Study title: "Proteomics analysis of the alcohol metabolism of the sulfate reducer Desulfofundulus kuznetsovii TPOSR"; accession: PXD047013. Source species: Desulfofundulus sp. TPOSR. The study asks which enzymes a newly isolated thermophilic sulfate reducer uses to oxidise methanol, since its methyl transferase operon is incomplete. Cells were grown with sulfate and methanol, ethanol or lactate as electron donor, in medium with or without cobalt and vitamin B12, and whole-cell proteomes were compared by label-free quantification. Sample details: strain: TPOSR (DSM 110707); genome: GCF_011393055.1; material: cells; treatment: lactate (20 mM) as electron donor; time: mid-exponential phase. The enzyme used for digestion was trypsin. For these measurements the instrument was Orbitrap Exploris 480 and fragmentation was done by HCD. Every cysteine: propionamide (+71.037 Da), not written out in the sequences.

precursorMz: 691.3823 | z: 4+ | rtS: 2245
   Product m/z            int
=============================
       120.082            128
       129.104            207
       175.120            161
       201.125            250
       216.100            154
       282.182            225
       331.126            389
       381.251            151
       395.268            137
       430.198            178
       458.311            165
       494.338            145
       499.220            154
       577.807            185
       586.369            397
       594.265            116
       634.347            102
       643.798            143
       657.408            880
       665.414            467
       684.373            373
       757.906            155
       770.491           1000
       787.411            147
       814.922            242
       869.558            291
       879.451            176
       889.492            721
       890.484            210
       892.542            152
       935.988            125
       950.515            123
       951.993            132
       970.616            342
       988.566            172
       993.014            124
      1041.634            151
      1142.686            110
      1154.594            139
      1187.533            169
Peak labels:
b6	665.41
y11^2+	684.37
y13^2+	814.92
internal PAL	282.18
y1-18	129.10
y14^2+	879.45
b3-18^2+	175.12
y12^2+	757.91
b8	892.54
imm(F)	120.08
y15^2+	935.99
y16^2+	993.01
Candidate sequences:
* LRPALNINLENFPYLVSDRDFKK: 0.90
Formula: C127H200N34O35 | Error: +3.1 ppm | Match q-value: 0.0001
Likely also present: TNDVAGDGTTTATVLAQAIVR [z=3] - b2 216.10, b3 331.13, b4 430.20, y4 458.31, y5 586.37, y6 657.41, y7 770.49, y8 869.56, y9 970.62